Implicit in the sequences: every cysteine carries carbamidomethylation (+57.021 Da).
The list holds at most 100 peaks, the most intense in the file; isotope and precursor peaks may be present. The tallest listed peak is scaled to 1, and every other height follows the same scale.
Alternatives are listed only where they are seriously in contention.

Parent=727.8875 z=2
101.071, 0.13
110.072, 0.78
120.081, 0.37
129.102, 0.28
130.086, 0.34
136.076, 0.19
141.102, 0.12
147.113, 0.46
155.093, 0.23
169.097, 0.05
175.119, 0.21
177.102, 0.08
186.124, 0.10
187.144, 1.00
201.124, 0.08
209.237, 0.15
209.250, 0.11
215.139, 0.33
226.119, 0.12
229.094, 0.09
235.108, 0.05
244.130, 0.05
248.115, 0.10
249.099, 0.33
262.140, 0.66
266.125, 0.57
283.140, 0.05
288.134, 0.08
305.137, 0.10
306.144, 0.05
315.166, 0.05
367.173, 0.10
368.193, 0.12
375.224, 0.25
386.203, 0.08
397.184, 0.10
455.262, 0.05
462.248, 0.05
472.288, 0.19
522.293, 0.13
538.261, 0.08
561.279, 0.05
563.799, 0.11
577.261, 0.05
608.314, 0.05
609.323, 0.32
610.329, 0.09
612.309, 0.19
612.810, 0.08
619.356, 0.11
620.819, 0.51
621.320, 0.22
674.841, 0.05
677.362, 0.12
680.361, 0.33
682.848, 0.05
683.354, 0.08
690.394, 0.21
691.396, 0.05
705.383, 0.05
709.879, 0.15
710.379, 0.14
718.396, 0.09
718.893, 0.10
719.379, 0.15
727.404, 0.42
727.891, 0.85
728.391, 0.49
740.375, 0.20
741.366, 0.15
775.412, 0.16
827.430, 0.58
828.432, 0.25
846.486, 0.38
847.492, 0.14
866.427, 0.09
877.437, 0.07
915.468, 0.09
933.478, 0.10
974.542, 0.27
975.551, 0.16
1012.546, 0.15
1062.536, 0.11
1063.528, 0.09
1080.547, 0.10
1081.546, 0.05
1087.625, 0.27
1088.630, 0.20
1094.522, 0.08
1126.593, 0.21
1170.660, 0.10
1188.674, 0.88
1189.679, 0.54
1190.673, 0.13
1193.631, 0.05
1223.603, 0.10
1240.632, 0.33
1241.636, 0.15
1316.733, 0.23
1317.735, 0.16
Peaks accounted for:
y1+ +R 175.119
y4+ +PIS 472.288
y5+ +F 619.356
y6+ +A 690.394
y8+ +GV 846.486
y9+ +Q 974.542
y10+ +L 1087.625
y11+ +T 1188.674
y12+ +Q 1316.733
b2+ +HQ 266.125
b3+ +T 367.173
b5+ +LQ 608.314
y4-NH3+ 455.262
y11-H2O+ 1170.660
b2-H2O+ 248.115
b2-NH3+ 249.099
b4-H2O+ 462.248
b10-NH3+ 1062.536
parent-H2O++ 718.396
parent-NH3++ 718.893
parent++ 727.404
imm. Q 101.071
imm. H 110.072
imm. F 120.081
y6+ M+1 691.396
y8+ M+1 847.492
y9+ M+1 975.551
y10+ M+1 1088.630
y11+ M+1 1189.679
y11+ M+2 1190.673
y12+ M+1 1317.735
First choice: HQTLQGVAFPISR as its M+1 isotope
Probability correct: 0.90
PTMs: none
Elemental formula: C65H104N20O18
Monoisotopic mass: 1452.7837 Da
Matched intensity: 37%
Backbone bonds with an ion: 9 of 12
Protein match: Twinfilin-1 (TWF1, Q12792)
Position in protein: 172-184
Taxon: Homo sapiens
Precursor neutral mass: 1453.760 Da (M+1 peak)
Residues the ladder does not order: G6-V7, P10-S12

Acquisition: The analysed material came from Homo sapiens. Recorded for this sample: material: stimulated saliva; extract: LysC and trypsin digest; method: nano-LC C18 reversed phase, Q Exactive HF, top12 DDA HCD. Cleavage enzyme: trypsin. Acquired with HCD fragmentation.